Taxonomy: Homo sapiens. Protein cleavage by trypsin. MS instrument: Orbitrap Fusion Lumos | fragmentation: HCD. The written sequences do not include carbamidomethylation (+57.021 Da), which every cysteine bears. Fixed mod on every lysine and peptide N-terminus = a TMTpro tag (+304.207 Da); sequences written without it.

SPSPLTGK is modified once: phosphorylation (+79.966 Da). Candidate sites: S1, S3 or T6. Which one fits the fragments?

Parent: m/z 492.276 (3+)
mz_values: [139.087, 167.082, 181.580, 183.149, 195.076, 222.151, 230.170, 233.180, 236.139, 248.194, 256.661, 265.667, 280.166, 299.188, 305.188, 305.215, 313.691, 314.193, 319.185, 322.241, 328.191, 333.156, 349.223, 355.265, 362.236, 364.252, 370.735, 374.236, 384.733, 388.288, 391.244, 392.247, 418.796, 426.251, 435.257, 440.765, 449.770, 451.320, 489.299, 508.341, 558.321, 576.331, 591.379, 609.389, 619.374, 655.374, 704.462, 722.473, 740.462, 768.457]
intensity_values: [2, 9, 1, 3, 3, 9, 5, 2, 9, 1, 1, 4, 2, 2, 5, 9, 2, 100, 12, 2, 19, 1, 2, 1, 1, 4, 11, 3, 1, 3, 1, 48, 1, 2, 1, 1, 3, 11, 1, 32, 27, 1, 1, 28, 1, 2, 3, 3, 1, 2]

Ion(s) b1 at 392.247 and b2 at 489.299: match for S3, no match for S1. Checked against y3 at 609.389 and y4 at 722.473: S3 fits, no fit for T6. The modification resides on S3; written in full, SPS(ph)PLTGK.

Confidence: very strong
Peak assignments:
305.215,cleaved tag
364.252,a1
392.247,b1
451.320,y1
489.299,b2
508.341,y2
558.321,b3-H3PO4
591.379,y3-H2O
609.389,y3
655.374,b4-H3PO4
704.462,y4-H2O
722.473,y4
768.457,b5-H3PO4